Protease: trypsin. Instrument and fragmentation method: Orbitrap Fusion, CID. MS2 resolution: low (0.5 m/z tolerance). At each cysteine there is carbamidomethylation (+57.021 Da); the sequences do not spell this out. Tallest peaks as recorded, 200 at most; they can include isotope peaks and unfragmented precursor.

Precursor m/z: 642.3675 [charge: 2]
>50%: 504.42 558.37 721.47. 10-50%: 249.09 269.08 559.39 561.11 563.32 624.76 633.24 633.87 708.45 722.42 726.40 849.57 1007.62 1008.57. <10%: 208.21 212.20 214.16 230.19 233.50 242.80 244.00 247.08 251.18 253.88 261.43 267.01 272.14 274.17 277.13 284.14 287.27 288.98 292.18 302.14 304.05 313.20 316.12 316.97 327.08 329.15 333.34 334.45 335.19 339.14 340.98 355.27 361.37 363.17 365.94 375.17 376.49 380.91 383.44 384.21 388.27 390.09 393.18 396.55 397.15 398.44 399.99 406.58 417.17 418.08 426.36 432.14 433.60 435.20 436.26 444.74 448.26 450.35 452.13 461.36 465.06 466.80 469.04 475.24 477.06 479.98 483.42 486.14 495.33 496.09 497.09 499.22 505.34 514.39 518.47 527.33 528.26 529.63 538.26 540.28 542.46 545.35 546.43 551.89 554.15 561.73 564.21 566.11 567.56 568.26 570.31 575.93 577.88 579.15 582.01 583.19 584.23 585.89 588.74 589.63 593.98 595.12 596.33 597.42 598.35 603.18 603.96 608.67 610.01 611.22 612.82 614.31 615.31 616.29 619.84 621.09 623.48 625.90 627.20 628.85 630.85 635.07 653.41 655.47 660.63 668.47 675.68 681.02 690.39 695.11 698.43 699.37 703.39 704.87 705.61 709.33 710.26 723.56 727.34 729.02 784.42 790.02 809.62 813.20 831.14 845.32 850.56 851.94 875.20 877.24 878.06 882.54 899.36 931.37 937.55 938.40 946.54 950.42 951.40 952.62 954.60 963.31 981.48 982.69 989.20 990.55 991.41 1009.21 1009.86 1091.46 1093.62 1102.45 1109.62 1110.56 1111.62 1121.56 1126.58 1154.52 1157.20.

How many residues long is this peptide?
11 residues.

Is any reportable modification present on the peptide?
Modifications to report: none.

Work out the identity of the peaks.
- y4, 461.36
- y5 +P, 558.37
- y6 +Y, 721.47
- y7 +K, 849.57
- y9 +GT, 1007.62
- y9²⁺, 504.42
- y10²⁺ +L, 561.11
- b2 +YL, 277.13
- b4 +GT, 435.20
- b5 +K, 563.32
- b6 +Y, 726.40
- b10, 1109.62
- y6-H2O, 703.39
- y9-NH3, 990.55
- b4-H2O, 417.17
- b5-H2O, 545.35
- b6-H2O, 708.45
- a2, 249.09
- precursor-H2O²⁺, 633.24
- b4 M+1, 436.26
- b5-H2O M+1, 546.43
- y5 M+1, 559.39
- b5 M+1, 564.21
- y6 M+1, 722.42
- b6 M+1, 727.34
- y7 M+1, 850.56
- y9 M+1, 1008.57
- b10 M+1, 1110.56

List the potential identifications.
YLGTKYPGTKR, probability 0.99

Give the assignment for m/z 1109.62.
m/z 1109.62 is assigned as b10, that is, the first 10 residues (YLGTKYPGTK), charge 1+.

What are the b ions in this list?
b2, b4, b5, b6 and b10.

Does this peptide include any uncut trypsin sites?
2; cleavage was missed after K5 and K10.

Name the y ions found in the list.
y4, y5, y6, y7, y9 and y10.